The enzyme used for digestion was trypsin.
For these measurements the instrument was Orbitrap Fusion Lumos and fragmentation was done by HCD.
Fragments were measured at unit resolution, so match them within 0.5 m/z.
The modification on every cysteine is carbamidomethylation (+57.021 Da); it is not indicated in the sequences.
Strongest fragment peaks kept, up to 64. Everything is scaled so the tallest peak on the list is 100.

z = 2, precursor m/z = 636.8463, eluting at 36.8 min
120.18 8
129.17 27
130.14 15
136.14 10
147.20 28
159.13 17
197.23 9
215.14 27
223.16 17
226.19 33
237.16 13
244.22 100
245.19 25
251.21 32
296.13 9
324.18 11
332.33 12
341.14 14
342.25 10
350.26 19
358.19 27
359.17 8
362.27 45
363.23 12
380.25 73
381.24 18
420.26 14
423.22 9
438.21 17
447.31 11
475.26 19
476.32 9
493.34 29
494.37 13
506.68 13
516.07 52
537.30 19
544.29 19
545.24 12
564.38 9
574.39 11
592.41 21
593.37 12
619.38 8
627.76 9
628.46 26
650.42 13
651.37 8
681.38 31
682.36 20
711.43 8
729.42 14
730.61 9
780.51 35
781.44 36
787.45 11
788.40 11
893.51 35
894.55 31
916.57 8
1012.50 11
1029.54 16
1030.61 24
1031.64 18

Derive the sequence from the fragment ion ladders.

A precursor at m/z 636.8463 with charge 2+ means a neutral mass of 1271.678 Da.

y series from the C-terminal end, starting value H2O + H+ (19.018):
y1 147.20: +128.18 = K/Q
y2 244.22: +97.02 = P
y3 358.19: +113.97 = N
y4 544.29: +186.10 = W
y5 681.38: +137.09 = H
y6 780.51: +99.13 = V
y7 893.51: +113.00 = L/I
y8 1030.61: +137.10 = H
Between the last y ion and the whole peptide (MH+): 242.08 = maybe E + L/I, or K/Q + N; order not shown

b ladder from the N-terminus, baseline proton = 1.007:
b? 380.25: +379.24 = unidentified residues
b? 493.34: +113.09 = L/I
b? 592.41: +99.07 = V
b? 729.42: +137.01 = H
b? 1029.54: +300.12 = maybe H + Y, or N + W; order not shown
What remains between the final b ion and the whole peptide (MH+, less water)? 225.13 = maybe K/Q + P; order not shown

Putting the steps together: (242.08 Da)HLVHWNP(K/Q). This is not a full sequence. L stands for leucine or isoleucine, which have the same mass.

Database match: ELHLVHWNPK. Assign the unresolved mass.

EL accounts for the 242.08 gap (calc. 242.127).
Peptide mass: 1271.677 Da (calculated).

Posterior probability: 99%
Assignments: [(147.20, "y1"), (244.22, "y2"), (358.19, "y3"), (544.29, "y4"), (681.38, "y5"), (780.51, "y6"), (893.51, "y7"), (447.31, "y7++"), (1030.61, "y8"), (516.07, "y8++"), (380.25, "b3"), (493.34, "b4"), (592.41, "b5"), (729.42, "b6"), (1029.54, "b8"), (129.17, "y1-H2O"), (226.19, "y2-H2O"), (362.27, "b3-H2O"), (475.26, "b4-H2O"), (574.39, "b5-H2O"), (711.43, "b6-H2O"), (1012.50, "b8-NH3"), (215.14, "a2"), (341.14, "y5++ or y3-NH3"), (627.76, "prec-H2O++"), (159.13, "imm. W"), (359.17, "y3 iso1"), (363.23, "b3-H2O iso1"), (381.24, "b3 iso1"), (494.37, "b4 iso1"), (1031.64, "y8 iso1")]